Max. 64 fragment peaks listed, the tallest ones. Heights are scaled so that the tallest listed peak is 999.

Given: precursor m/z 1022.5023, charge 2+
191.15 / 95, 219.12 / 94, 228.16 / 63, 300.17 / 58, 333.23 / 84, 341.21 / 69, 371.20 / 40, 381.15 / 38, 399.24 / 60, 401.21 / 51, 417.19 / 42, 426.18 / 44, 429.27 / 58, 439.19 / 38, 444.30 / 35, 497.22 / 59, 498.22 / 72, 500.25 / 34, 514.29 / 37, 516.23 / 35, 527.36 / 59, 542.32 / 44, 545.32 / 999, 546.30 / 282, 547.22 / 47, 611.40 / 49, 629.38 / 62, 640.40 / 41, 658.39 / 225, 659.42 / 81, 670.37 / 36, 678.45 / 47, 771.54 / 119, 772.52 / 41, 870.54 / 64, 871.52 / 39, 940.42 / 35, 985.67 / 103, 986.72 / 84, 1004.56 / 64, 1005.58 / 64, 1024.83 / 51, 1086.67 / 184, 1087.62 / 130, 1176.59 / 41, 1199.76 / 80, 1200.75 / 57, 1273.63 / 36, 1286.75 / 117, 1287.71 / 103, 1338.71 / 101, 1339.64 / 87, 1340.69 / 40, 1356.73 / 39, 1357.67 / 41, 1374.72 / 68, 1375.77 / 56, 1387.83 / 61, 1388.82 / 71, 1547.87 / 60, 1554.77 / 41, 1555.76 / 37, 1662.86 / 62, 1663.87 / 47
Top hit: AFYDC[Carbamidomethyl]TSLTDVIIPDSVK
Chance of being right: 99%
Calculated monoisotopic mass: 2042.9871 Da
Precursor error: +1.5 ppm
Cleavages seen: 13 of 17
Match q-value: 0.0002
Measured neutral mass: 2042.990 Da
Peak annotations:
191.15  a2
219.12  b2
228.16  y2-18
333.23  y3
497.22  b4
527.36  y5-18
545.32  y5
546.30  y5 13C
629.38  a5
640.40  y6-18
658.39  y6
659.42  y6 13C
771.54  y7
772.52  y7 13C
870.54  y8
871.52  y8 13C
940.42  b8-18
985.67  y9
1086.67  y10
1087.62  y10 13C
1199.76  y11
1200.75  y11 13C
1273.63  b11
1286.75  y12
1287.71  y12 13C
1387.83  y13
1547.87  y14
1662.86  y15
1663.87  y15 13C

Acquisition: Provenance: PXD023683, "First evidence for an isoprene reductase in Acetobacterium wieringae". Sample details: organism: enrichment culture (Acetobacterium wieringae and Comamonas sp.); material: cells; medium: H2/bicarbonate minimal medium; treatment: isoprene; time: 10 days. The sample was digested using trypsin. The fragmentation method was HCD, and the measurements were made on Orbitrap Fusion Lumos. The fragment scans are low resolution (about ±0.5 m/z).